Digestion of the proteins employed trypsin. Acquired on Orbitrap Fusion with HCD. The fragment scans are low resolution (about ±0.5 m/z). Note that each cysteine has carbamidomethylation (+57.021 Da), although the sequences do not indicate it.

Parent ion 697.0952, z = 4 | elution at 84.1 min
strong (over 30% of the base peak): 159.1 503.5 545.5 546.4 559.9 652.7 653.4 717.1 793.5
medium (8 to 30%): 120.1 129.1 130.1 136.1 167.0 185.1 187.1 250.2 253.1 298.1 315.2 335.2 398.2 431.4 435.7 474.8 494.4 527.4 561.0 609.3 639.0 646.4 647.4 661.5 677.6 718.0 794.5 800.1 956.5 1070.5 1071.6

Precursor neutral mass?
That works out to 2784.352 Da: (m/z − 1.00728) × 4.

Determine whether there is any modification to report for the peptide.
No, none.

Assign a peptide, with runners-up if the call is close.
1. HDVTGVHDSGIWQPSVNYFTPLSTK | 0.99

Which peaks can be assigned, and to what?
{"b11^2": 559.9, "b10^2": 503.5, "b13^2": 717.1, "y5": 545.5, "b12^2": 652.7, "W immonium": 159.1, "y7": 793.5, "y6": 646.4, "Y immonium": 136.1, "b12^3": 435.7, "y12^2": 677.6, "b2": 253.1, "y1-NH3": 130.1, "y7+i": 794.5, "y9": 1070.5, "b6": 609.3, "y1-H2O": 129.1, "b8^2": 431.4, "y9+i": 1071.6, "y6+i": 647.4, "y3": 335.2, "b15-H2O^2": 800.1, "y8": 956.5, "F immonium": 120.1, "b9^2": 474.8}

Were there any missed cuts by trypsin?
No, none.